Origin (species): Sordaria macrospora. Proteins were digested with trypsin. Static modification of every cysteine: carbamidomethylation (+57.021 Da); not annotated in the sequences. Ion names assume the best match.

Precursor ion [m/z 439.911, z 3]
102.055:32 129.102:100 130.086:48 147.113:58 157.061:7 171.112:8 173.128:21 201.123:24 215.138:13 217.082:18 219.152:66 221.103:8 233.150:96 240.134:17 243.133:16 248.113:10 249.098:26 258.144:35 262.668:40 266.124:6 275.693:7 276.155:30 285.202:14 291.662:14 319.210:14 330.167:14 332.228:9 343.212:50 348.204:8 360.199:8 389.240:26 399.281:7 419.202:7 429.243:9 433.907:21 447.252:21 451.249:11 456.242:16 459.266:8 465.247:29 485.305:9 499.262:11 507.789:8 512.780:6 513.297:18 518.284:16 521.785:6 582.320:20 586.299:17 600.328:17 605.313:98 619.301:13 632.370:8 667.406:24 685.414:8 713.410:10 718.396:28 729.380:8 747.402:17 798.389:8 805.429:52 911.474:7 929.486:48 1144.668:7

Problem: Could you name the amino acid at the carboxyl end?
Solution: Lysine, i.e. K.

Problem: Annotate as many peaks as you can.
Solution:
| m/z | ion |
|---|---|
| 147.113 | y1 +K |
| 276.155 | y2 +E |
| 389.240 | y3 +I |
| 518.284 | y4 +E |
| 605.313 | y5 +S |
| 718.396 | y6 +L |
| 805.429 | y7 +S |
| 285.202 | b2 +RK |
| 513.297 | b4 +PM |
| 600.328 | b5 +S |
| 713.410 | b6 +L |
| 929.486 | b8 +SE |
| 465.247 | b8^2 |
| 521.785 | b9^2 +I |
| 129.102 | y1-H2O |
| 130.086 | y1-NH3 |
| 258.144 | y2-H2O |
| 582.320 | b5-H2O |
| 291.662 | b5-H2O^2 |
| 348.204 | b6-H2O^2 |
| 911.474 | b8-H2O |
| 456.242 | b8-H2O^2 |
| 512.780 | b9-H2O^2 |
| 485.305 | a4 |
| 685.414 | a6 |
| 433.907 | precursor-H2O^3 |
| 173.128 | internal-SL-CO |
| 201.123 | internal-SL |
| 215.138 | internal-EI-CO |
| 217.082 | internal-SE |
| 243.133 | internal-EI |
| 330.167 | internal-LSE |
| 102.055 | immonium E |

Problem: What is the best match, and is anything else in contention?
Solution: RKPMSLSEIEK
Posterior probability: 99%